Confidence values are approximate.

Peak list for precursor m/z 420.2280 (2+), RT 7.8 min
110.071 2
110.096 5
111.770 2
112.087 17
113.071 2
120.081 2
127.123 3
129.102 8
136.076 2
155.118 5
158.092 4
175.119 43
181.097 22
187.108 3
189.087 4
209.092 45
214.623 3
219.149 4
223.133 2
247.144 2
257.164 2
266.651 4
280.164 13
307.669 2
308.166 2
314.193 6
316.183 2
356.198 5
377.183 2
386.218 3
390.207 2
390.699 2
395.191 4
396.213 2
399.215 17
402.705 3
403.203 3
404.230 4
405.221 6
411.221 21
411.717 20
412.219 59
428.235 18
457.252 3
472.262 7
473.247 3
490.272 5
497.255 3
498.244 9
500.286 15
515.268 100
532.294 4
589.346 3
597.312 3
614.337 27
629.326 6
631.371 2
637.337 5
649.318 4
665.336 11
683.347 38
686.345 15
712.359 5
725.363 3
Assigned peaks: 112.087 Imm-R-NH3 | 158.092 y1-NH3 | 175.119 y1 | 181.097 a2 | 187.108 int VS | 209.092 b2 | 266.651 y4^2 | 280.164 a3 | 307.669 y5-NH3^2 | 308.166 b3 | 314.193 y2-NH3 | 316.183 y5^2 | 356.198 y6-NH3^2 | 377.183 b4-H2O | 395.191 b4 | 411.221 precursor-H2O^2 | 411.717 precursor-NH3^2 | 428.235 y3-NH3 | 457.252 int VSNR | 515.268 y4-NH3 | 532.294 y4 | 614.337 y5-NH3 | 631.371 y5 | 637.337 a6 | 665.336 b6
Suggested sequence: (pyro)-QPVSNRR
Probability: 90%
PTMs: cyclisation to pyroglutamate on the N-terminus
Theoretical neutral mass: 838.4409 Da
Precursor mass error: +0.6 ppm
From protein: RNP-1 like RNA-binding protein (Amuc_0967, B2UQR4)
Position in protein: 94-100
Species: Akkermansia muciniphila
Precursor neutral mass: 838.441 Da
Residues whose order the peaks leave open: Q1-P2, N5-R6

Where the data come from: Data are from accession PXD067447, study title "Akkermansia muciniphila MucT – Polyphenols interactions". The material is from Akkermansia muciniphila ATCC BAA-835. Experimental condition: strain: MucT (ATCC BAA-835); material: cells; medium: basal medium; treatment: vehicle control; time: 21 h. Protease: trypsin. Note that the data were acquired on Orbitrap Exploris 480 with HCD fragmentation.